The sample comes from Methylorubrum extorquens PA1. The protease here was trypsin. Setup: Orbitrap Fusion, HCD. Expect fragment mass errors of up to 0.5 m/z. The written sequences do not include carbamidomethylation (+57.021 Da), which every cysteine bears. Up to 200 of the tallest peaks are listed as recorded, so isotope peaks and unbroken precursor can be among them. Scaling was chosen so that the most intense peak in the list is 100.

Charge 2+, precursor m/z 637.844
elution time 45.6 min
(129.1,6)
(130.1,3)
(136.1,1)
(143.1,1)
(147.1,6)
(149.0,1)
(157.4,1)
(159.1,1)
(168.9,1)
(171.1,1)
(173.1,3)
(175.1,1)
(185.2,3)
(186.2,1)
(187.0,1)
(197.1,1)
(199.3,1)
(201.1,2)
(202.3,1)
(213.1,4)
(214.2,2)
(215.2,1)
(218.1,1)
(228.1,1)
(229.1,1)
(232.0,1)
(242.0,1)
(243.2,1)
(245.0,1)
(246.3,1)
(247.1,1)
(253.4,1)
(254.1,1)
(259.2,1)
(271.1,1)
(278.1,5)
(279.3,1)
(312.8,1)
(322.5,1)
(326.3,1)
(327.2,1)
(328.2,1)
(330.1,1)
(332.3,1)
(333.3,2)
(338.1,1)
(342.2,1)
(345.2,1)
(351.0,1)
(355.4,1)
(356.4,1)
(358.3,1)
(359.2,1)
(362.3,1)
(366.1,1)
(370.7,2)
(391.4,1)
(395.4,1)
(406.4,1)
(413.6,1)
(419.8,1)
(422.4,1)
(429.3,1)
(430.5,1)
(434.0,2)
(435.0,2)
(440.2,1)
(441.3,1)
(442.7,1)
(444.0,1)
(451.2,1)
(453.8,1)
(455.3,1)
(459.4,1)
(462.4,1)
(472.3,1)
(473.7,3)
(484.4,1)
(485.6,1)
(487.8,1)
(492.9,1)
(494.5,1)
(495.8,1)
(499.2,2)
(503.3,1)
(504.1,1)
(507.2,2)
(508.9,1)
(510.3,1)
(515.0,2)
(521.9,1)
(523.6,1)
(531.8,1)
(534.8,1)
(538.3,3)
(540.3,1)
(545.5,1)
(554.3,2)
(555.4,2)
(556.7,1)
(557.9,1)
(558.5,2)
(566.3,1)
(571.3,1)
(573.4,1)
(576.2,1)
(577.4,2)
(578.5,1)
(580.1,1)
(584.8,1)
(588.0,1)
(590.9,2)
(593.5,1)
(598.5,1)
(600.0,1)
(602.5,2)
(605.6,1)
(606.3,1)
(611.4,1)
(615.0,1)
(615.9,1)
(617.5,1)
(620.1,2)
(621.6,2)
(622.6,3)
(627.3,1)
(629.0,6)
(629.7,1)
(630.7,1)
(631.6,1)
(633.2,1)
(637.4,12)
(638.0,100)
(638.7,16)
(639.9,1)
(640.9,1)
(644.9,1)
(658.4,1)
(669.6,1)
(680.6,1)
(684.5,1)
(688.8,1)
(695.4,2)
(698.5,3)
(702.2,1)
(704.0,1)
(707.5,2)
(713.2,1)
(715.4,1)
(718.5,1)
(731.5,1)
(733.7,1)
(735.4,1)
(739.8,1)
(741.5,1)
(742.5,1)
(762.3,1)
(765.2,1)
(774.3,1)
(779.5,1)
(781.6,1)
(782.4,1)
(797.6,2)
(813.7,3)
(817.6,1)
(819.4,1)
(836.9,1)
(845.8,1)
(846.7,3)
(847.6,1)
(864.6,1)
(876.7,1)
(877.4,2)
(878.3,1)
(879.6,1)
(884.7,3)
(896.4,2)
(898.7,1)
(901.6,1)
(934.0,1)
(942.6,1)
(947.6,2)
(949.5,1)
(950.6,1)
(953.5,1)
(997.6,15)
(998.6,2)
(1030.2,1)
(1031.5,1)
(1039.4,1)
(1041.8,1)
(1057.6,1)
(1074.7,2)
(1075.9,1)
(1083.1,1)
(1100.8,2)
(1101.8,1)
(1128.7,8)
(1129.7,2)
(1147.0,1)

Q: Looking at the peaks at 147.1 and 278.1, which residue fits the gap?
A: Measured gap 131.0 versus residue mass 131.0: a match to methionine (M).

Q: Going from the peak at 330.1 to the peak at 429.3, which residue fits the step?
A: Gap 99.2: valine (V), residue mass 99.1.

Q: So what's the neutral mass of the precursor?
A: Multiplying (m/z − 1.00728) by 2 gives a neutral mass of 1273.673 Da.

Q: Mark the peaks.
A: 129.1 is y1-H2O, 147.1 is y1, 173.1 is a2, 201.1 is b2, 278.1 is y2, 330.1 is b3, 391.4 is y3, 429.3 is b4, 462.4 is y4, 577.4 is y5, 602.5 is y10^2+, 629.0 is prec-H2O^2+, 698.5 is b6, 813.7 is b7, 846.7 is y7, 847.6 is y7 isotope, 884.7 is b8, 997.6 is b9, 998.6 is b9 isotope, 1074.7 is y9, 1128.7 is b10, 1129.7 is b10 isotope

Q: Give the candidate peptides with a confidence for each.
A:
#1 AEEVLRDALMK - 99%

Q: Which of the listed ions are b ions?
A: b2, b3, b4, b6, b7, b8, b9 and b10.